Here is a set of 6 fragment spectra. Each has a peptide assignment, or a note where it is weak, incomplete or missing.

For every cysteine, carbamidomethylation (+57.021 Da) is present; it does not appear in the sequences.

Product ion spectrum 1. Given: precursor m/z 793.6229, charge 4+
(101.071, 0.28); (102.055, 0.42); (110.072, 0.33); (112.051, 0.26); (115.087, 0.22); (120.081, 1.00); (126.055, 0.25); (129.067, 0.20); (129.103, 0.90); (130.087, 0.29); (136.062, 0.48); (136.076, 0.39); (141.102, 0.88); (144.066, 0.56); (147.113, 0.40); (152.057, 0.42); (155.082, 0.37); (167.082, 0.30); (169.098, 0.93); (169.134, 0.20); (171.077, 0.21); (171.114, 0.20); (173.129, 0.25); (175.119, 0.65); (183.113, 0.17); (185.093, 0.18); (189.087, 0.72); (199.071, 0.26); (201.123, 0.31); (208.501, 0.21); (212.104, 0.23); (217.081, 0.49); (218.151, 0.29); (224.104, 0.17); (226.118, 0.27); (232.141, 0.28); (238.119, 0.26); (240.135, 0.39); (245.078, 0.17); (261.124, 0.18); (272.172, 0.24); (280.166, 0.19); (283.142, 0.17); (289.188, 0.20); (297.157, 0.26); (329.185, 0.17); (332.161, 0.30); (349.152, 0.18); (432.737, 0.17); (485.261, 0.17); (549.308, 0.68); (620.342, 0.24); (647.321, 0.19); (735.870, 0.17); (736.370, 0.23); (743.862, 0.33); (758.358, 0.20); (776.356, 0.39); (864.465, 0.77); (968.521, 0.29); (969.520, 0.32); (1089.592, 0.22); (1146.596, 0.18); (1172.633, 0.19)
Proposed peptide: DTPAAGFS[+79.9663]PRPQGLKS[+79.9663]PSAGPGAPFAPYAAK, 65%; alternatively DTPAAGFS[+79.9663]PRPQGLKSPS[+79.9663]AGPGAPFAPYAAK, 15%
Precursor neutral mass: 3170.462 Da
Assigned peaks for the first candidate: 101.071 imm Q; 120.081 imm F; 129.103 y1-H2O; 130.087 y1-NH3; 136.076 imm Y; 147.113 y1; 189.087 a2; 199.071 b2-H2O; 201.123 y2-NH3; 212.104 internal GPG; 217.081 b2; 218.151 y2; 226.118 internal AGP; 240.135 internal PAA; 283.142 internal PQG; 289.188 y3; 297.157 internal PAAG; 332.161 internal APY; 432.737 y8^2; 549.308 y5; 620.342 y6; 647.321 internal PFAPYA; 735.870 y16-H3PO4^2; 736.370 y16-H3PO4^2 13C; 776.356 y16-NH3^2; 864.465 y8; 1089.592 y11; 1146.596 y12

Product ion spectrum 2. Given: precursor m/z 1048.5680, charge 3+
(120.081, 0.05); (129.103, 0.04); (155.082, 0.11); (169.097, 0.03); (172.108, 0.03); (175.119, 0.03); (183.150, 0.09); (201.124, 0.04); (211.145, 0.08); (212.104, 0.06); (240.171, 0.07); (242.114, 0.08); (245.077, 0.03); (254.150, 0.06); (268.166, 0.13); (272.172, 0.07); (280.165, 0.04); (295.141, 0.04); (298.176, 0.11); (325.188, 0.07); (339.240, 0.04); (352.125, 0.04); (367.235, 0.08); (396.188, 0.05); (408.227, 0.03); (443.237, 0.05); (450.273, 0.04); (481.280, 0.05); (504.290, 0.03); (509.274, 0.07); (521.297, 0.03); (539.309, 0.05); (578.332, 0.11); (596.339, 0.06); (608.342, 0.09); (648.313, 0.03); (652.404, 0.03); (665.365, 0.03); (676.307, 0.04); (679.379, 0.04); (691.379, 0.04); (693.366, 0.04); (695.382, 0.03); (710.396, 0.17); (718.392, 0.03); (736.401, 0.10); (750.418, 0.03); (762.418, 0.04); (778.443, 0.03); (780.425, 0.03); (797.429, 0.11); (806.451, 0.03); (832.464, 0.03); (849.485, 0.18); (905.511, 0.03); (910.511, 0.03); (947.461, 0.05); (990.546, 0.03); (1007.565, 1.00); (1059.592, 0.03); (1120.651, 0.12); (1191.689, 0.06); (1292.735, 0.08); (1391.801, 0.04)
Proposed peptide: VAT[+79.9663]PNISALPLSPGSPGIVTAIPLSPAVGNPR, 90%; alternatively VATPNIS[+79.9663]ALPLSPGSPGIVTAIPLSPAVGNPR, 5%
Mass error: +1.0 ppm
Matched intensity: 78%
Cleavages seen: 14 of 31
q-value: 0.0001
Organism: Neurospora crassa
Precursor neutral mass: 3142.682 Da
Assigned peaks for the first candidate: 155.082 internal PG; 169.097 internal PA; 175.119 y1; 183.150 internal LP-CO; 201.124 internal IS; 211.145 internal LP; 212.104 internal PN; 242.114 internal SPG; 254.150 b3-H3PO4; 268.166 internal PGI; 272.172 y2; 280.165 internal PLS-H2O; 298.176 internal PLS; 325.188 internal PNI; 352.125 b3; 367.235 internal PGIV; 396.188 internal PGSPG; 443.237 y4; 504.290 y10^2; 509.274 internal PGSPGI; 578.332 b6-H3PO4; 596.339 internal PNISAL; 648.313 a6; 665.365 b7-H3PO4; 676.307 b6; 693.366 y7-NH3; 710.396 y7; 736.401 b8-H3PO4; 797.429 y8; 849.485 b9-H3PO4; 910.511 y9; 947.461 b9; 990.546 y10-NH3; 1007.565 y10; 1120.651 y11; 1191.689 y12; 1292.735 y13; 1391.801 y14

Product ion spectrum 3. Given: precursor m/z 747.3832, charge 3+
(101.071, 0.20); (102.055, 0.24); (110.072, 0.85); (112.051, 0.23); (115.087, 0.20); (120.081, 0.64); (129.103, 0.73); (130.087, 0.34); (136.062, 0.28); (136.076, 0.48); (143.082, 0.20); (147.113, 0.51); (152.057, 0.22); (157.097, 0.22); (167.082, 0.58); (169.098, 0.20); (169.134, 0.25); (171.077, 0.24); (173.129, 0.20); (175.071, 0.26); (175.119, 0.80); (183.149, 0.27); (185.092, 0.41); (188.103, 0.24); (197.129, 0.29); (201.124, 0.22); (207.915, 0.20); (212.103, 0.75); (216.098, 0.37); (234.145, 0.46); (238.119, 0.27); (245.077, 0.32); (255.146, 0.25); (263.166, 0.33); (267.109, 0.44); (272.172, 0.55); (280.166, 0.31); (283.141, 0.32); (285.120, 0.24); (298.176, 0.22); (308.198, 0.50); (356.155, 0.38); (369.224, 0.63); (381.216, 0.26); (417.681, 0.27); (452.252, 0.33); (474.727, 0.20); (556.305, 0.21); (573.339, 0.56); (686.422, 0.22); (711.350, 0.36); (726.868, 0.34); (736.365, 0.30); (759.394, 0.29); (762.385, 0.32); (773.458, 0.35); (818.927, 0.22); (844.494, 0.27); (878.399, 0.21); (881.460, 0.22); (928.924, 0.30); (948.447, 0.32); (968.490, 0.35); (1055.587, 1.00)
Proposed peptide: SSS[+79.9663]PAPPLPSLAPNASISTIPR, 50%; alternatively SSSPAPPLPS[+79.9663]LAPNASISTIPR, 35%
Organism: Neurospora crassa
Precursor neutral mass: 2239.128 Da
Assigned peaks for the first candidate: 175.071 b2; 175.119 y1; 255.146 y2-NH3; 272.172 y2; 556.305 y5-NH3; 573.339 y5; 686.422 y6; 773.458 y7; 844.494 y8; 1055.587 y10

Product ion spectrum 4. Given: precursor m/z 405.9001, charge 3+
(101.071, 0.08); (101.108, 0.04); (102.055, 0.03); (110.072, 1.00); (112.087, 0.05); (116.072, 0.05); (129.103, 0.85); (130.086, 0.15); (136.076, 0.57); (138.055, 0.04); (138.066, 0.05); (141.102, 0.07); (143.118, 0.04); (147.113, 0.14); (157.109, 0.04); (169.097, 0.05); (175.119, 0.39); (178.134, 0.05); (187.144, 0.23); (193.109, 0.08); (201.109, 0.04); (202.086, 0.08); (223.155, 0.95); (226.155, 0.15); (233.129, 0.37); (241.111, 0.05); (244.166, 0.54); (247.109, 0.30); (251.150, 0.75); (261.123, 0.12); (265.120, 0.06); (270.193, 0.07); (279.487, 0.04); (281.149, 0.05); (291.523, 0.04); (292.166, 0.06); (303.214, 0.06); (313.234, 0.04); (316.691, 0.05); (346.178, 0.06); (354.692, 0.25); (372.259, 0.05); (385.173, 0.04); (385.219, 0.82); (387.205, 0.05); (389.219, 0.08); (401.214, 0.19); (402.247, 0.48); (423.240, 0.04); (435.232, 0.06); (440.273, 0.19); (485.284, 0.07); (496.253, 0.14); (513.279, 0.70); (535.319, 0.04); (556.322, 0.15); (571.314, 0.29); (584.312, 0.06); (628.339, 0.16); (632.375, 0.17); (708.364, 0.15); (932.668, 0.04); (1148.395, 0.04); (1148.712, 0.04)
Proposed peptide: RLDQAPYKPK, 99%
Mass error: +1.1 ppm
Matched intensity: 41%
Cleavages seen: 8 of 9
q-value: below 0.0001
Organism: Neurospora crassa
Precursor neutral mass: 1214.678 Da
Assigned peaks: 101.071 imm Q; 101.108 imm K; 112.087 imm R-NH3; 129.103 y1-H2O; 130.086 y1-NH3; 136.076 imm Y; 147.113 y1; 226.155 y2-H2O; 244.166 y2; 270.193 b2; 316.691 y5^2; 372.259 y3; 385.219 b3; 389.219 internal PYK; 485.284 a4; 496.253 b4-NH3; 513.279 b4; 535.319 y4; 556.322 a5; 584.312 b5; 632.375 y5

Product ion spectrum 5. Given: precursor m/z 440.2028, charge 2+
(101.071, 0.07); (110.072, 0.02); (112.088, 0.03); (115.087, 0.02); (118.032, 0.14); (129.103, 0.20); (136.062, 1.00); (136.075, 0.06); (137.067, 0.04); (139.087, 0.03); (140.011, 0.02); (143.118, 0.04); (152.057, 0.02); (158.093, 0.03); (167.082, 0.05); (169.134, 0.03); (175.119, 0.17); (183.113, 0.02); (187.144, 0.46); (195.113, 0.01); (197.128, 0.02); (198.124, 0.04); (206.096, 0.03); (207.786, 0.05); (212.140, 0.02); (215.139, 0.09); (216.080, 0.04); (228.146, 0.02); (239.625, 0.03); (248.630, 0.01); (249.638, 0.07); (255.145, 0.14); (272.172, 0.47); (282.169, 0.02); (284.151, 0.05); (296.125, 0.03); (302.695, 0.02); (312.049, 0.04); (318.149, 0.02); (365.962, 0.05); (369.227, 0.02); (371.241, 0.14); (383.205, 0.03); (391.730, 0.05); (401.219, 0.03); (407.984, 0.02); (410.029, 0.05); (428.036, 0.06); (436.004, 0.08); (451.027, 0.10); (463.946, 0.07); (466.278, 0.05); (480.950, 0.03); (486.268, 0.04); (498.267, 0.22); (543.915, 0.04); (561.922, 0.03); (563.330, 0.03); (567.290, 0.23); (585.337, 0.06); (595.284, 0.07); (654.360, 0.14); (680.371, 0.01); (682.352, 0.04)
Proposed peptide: TLS[+79.9663]PEPR, 99%
Mass error: +1.3 ppm
Matched intensity: 38%
Cleavages seen: 5 of 6
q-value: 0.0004
Organism: Neurospora crassa
Precursor neutral mass: 878.391 Da
Assigned peaks: 112.088 imm R-NH3; 158.093 y1-NH3; 175.119 y1; 187.144 a2; 197.128 b2-H2O; 215.139 b2; 249.638 y4^2; 255.145 y2-NH3; 272.172 y2; 284.151 y5-H3PO4^2; 383.205 y3-H2O; 401.219 y3; 498.267 y4; 567.290 y5-H3PO4; 680.371 y6-H3PO4

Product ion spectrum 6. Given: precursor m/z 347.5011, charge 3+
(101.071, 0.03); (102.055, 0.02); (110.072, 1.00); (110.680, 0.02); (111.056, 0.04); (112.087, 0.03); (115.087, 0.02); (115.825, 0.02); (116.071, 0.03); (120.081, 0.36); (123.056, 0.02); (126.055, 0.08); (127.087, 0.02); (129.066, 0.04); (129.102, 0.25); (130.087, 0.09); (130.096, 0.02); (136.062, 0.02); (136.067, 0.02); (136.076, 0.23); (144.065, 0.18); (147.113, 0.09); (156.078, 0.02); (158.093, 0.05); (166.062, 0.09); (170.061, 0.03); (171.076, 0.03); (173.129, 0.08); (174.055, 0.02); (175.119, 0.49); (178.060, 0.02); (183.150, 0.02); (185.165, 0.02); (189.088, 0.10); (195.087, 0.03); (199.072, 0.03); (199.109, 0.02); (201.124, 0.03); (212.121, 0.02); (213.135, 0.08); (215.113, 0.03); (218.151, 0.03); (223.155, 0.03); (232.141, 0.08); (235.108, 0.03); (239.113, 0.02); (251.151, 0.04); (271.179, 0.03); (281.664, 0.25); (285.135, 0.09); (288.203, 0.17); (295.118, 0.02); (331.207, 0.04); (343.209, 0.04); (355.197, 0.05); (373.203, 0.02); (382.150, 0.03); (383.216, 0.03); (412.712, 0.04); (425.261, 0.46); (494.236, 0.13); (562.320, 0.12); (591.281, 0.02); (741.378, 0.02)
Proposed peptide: DTDFHHLR, 99%
Mass error: -2.0 ppm
Matched intensity: 61%
Cleavages seen: 6 of 7
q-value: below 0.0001
Organism: Neurospora crassa
Precursor neutral mass: 1039.481 Da
Assigned peaks: 110.072 imm H; 112.087 imm R-NH3; 120.081 imm F; 158.093 y1-NH3; 175.119 y1; 189.088 a2; 199.072 b2-H2O; 213.135 y3^2; 223.155 internal HL-CO; 251.151 internal HL; 271.179 y2-NH3; 281.664 y4^2; 285.135 internal FH; 288.203 y2; 355.197 y5^2; 412.712 y6^2; 425.261 y3; 562.320 y4

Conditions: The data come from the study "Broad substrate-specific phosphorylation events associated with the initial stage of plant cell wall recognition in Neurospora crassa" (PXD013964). The sample comes from Neurospora crassa. The digest was prepared with trypsin. Recorded on Q Exactive.